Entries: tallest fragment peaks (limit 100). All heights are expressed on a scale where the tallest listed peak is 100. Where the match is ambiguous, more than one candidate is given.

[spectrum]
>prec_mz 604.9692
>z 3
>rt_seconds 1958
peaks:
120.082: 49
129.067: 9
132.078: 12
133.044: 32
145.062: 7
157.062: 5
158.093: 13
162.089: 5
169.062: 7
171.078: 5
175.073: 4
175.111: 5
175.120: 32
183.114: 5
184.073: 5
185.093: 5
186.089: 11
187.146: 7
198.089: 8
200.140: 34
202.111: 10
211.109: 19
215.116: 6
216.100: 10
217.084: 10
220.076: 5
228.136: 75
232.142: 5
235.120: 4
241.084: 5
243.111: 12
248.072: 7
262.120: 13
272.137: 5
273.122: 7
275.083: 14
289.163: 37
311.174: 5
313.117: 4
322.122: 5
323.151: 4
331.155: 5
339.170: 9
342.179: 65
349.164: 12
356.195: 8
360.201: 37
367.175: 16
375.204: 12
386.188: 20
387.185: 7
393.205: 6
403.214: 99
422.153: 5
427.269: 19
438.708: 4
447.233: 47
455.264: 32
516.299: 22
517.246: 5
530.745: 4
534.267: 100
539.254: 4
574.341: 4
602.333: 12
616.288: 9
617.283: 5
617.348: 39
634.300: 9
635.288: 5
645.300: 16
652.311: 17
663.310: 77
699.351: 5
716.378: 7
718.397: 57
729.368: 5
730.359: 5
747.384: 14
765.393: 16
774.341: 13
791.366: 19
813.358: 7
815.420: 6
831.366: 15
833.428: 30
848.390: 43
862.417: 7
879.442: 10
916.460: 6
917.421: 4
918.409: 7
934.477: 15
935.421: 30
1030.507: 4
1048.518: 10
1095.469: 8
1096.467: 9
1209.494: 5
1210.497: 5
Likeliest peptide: QTHPSTINTDTTIPMR [99%]
Modifications: none; Calculated monoisotopic mass: 1811.8836 Da; Precursor error: +1.2 ppm; Bonds covered: 10 of 15; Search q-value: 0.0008; Protein: 116 kDa U5 small nuclear ribonucleoprotein component (LOC113494621, A0A7E5VKK1); Protein's organism: Trichoplusia ni; Stretches of unproven order: Q1-H3, P4-T6, P14-M15
Annotated peaks:
| m/z | ion |
|---|---|
| 403.214 | y3 |
| 718.397 | y6 |
| 617.348 | y5 |
| 175.120 | y1 |
| 833.428 | y7 |
| 516.299 | y4 |
| 386.188 | y3-NH3 |
| 652.311 | b6 |
| 765.393 | b7 |
| 367.175 | b3 |
| 934.477 | y8 |
| 747.384 | b7-H2O |
| 158.093 | y1-NH3 |
| 349.164 | b3-H2O |
| 1048.518 | y9 |
| 879.442 | b8 |
| 202.111 | y3 2+ |
| 634.300 | b6-H2O |
| 862.417 | b8-NH3 |
| 815.420 | y7-H2O |
| 916.460 | y8-H2O |
| 635.288 | b6-NH3 |
| 1030.507 | y9-H2O |
| 539.254 | b10-H2O 2+ |

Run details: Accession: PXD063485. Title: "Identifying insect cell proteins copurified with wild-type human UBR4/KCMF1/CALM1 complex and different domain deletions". Source species: Trichoplusia ni. Sample conditions: strain: High Five cells; material: purified recombinant human UBR4/KCMF1/CALM1 complex with copurified insect proteins; extract: HisTrap affinity and size-exclusion purification. Protease for the digest: trypsin. Instrument: Orbitrap Exploris 480; fragmentation: HCD.